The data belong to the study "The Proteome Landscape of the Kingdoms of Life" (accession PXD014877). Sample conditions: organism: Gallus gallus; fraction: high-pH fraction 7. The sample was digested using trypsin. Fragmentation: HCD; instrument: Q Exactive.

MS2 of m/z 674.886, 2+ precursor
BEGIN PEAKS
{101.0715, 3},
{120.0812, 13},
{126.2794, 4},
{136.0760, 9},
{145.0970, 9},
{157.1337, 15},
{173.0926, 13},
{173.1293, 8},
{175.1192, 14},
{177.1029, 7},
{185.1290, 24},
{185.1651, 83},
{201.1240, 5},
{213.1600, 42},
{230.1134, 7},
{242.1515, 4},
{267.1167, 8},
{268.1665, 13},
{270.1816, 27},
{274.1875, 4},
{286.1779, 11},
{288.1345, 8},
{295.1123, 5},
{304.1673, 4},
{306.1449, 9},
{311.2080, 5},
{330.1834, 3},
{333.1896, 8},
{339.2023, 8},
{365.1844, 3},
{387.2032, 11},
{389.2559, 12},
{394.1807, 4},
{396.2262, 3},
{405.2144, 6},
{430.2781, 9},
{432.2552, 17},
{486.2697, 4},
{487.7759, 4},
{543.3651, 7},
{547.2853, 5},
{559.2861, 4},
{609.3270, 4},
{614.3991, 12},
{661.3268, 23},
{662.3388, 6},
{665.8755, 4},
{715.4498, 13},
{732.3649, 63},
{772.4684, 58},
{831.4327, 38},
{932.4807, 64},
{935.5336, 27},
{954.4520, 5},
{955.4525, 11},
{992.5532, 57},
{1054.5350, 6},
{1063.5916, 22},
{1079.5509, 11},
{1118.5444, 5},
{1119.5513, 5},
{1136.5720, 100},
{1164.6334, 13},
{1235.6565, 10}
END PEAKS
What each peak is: immonium Y at 136.0760; a2 at 157.1337; y1 at 175.1192; b2 at 185.1290; internal TAG at 230.1134; internal ALG at 242.1515; b3-H2O at 268.1665; internal LGV at 270.1816; y2 at 274.1875; b3 at 286.1779; b4-H2O at 339.2023; b5-H2O at 396.2262; y4 at 430.2781; y10-H2O++ at 487.7759; y5 at 543.3651; b6-H2O at 559.2861; y6 at 614.3991; precursor-H2O++ at 665.8755; y7 at 715.4498; y8 at 772.4684; y9 at 935.5336; y10 at 992.5532; y11 at 1063.5916; y12 at 1164.6334
Proposed peptide: LATAGYGTALGVVR
How sure: firm, 99%
Modifications: none
Theoretical neutral mass: 1347.7510 Da
Matched intensity: 36%
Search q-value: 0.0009
Precursor neutral mass: 1347.757 Da